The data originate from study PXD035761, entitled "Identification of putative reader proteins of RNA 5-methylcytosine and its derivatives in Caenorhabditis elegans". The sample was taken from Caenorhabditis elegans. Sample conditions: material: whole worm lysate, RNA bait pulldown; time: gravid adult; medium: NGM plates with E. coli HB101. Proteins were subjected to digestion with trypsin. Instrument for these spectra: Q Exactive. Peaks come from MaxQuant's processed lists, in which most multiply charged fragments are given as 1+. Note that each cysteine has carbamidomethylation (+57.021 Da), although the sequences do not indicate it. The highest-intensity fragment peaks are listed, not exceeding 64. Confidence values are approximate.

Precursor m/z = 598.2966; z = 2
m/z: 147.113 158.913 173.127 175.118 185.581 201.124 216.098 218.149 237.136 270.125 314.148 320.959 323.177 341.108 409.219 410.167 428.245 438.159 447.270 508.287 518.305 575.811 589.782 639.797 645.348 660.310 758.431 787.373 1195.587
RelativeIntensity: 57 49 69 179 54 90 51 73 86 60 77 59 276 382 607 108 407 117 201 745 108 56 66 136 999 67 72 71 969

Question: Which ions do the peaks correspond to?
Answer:
y1 +R 175.12
y3 +SF 409.22
y4 +V 508.29
y5 +H 645.35
y5^2+ 323.18
y6 +L 758.43
y7^2+ +P 428.25
b3 +(-17.03)-QDN 341.11
b4 +P 438.16
b7 +LHV 787.37
a4 410.17
p-NH3^2+ 589.78
p 1195.59
internal HV 237.14
internal PLHV 447.27

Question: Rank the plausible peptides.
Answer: (-17.03)-QDNPLHVSFR - secure, 99%

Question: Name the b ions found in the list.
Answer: b3, b4 and b7.

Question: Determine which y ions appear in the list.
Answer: y1, y3, y4, y5, y6 and y7.

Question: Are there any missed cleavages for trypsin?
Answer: No site was missed.